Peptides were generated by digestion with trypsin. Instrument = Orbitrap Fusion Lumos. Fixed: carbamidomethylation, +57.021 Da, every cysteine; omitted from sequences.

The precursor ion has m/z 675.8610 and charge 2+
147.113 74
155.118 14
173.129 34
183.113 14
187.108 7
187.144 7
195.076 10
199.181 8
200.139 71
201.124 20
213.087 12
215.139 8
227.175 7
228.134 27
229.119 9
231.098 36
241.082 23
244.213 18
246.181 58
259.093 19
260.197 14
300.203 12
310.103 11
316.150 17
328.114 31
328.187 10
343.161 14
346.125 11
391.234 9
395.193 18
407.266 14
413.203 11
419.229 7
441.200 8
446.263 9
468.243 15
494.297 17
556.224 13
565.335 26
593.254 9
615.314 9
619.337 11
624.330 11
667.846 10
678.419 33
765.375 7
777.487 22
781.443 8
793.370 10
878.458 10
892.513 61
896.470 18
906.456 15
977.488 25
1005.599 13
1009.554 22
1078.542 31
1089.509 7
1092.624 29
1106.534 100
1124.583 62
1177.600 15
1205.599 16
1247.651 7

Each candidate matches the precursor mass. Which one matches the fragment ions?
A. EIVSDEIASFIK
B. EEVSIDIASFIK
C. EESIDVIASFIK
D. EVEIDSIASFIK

Answer: C
For the b and y ions, the match counts are 6 for A, 8 for B, 12 for C and 7 for D.

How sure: 99%
Explained peaks: y1 = 147.113; a2 = 231.098; b2-H2O = 241.082; b2 = 259.093; y2 = 260.197; int. SID = 316.150; b3-H2O = 328.114; int. IDV = 328.187; b3 = 346.125; y3 = 407.266; int. IASF = 419.229; b4-H2O = 441.200; y4 = 494.297; b5-H2O = 556.224; y5 = 565.335; y6 = 678.419; y7 = 777.487; y8 = 892.513; y9 = 1005.599; y10 = 1092.624